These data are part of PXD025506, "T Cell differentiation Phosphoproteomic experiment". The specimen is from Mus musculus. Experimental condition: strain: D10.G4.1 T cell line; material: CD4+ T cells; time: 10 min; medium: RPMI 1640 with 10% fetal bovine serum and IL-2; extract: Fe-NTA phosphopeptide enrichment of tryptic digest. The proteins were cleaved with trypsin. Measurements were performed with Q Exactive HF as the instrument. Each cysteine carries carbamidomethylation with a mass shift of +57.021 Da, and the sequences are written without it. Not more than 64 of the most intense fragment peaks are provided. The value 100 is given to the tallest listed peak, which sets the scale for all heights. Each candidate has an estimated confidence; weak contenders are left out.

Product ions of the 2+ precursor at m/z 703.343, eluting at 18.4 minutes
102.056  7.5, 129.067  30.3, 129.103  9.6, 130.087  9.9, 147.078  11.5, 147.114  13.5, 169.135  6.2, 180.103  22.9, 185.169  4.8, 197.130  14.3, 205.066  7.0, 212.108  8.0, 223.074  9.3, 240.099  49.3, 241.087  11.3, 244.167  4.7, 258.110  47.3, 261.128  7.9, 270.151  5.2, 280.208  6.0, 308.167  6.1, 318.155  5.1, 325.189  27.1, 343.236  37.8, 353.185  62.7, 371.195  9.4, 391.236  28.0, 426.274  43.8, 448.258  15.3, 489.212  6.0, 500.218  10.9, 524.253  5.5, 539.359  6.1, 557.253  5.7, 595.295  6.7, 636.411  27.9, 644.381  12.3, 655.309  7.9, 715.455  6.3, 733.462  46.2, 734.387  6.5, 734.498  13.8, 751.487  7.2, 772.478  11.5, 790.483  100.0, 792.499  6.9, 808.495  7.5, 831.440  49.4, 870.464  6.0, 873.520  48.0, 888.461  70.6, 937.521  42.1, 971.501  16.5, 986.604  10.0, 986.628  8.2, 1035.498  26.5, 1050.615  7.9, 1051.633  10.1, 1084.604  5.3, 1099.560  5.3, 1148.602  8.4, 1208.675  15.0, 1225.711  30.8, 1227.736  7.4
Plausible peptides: {"EQIM(ox)GPPIT(ph)PVK": 0.90}
Modified residues: oxidation on M4 and phosphorylation on T9; Theoretical neutral mass: 1404.6724 Da; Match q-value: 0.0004; From protein: Deoxynucleoside triphosphate triphosphohydrolase SAMHD1 (Samhd1, Q60710); Species: Mus musculus; Observed mass: 1404.671 Da; Stretches of unproven order: E1-Q2, P7-I8, P10-V11
Peaks accounted for: 147.114 = y1; 343.236 = y3; 524.253 = y4; 734.387 = y6; 831.440 = y7; 888.461 = y8; 1035.498 = y9; 258.110 = b2; 371.195 = b3; 129.103 = y1-H2O; 130.087 = y1-NH3; 426.274 = y4-H3PO4; 539.359 = y5-H3PO4; 636.411 = y6-H3PO4; 733.462 = y7-H3PO4; 790.483 = y8-H3PO4; 870.464 = y8-H2O; 937.521 = y9-H3PO4; 971.501 = y9-CH4SO; 1050.615 = y10-H3PO4; 240.099 = b2-H2O; 241.087 = b2-NH3; 353.185 = b3-H2O; 500.218 = b4-H2O; 102.056 = a1; 169.135 = internal-PV-CO; 197.130 = internal-PV; 205.066 = internal-M(ox)G; 261.128 = internal-IM(ox); 489.212 = internal-PPIT(ph)